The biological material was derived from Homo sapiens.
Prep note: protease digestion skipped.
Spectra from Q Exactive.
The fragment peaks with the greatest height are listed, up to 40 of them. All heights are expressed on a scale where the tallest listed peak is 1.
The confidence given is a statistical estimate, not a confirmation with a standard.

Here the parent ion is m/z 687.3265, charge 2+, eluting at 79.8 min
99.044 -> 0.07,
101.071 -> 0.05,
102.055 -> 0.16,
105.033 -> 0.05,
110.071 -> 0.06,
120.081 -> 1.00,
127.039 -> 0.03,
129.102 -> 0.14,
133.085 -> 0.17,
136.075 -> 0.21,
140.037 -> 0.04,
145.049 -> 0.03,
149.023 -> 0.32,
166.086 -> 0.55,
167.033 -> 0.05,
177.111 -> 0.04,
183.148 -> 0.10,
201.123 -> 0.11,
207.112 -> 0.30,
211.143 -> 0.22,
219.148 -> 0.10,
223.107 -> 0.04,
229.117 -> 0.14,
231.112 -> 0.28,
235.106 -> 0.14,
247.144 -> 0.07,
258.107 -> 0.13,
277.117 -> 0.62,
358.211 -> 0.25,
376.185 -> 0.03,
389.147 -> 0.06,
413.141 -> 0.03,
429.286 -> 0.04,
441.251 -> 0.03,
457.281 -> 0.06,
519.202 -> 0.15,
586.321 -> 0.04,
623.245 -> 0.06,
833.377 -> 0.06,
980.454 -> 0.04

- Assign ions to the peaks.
  120.081 = imm(F) | 277.117 = y2-18 | 166.086 = y1 | 207.112 = a2 | 358.211 = int. PLF | 211.143 = int. PL | 136.075 = imm(Y) | 102.055 = imm(E) | 229.117 = int. VE | 235.106 = b2 | 258.107 = int. QE | 201.123 = int. VE-28 | 183.148 = int. PL-28 | 219.148 = int. FV-28 | 247.144 = int. FV | 457.281 = int. PLFV | 833.377 = b7 | 623.245 = b5 | 389.147 = int. MQE | 101.071 = imm(Q) | 586.321 = int. PLFVE | 980.454 = b8 | 376.185 = y3-18

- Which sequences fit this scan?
  AYMQEPLFVEF - 99%

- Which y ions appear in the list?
  y1.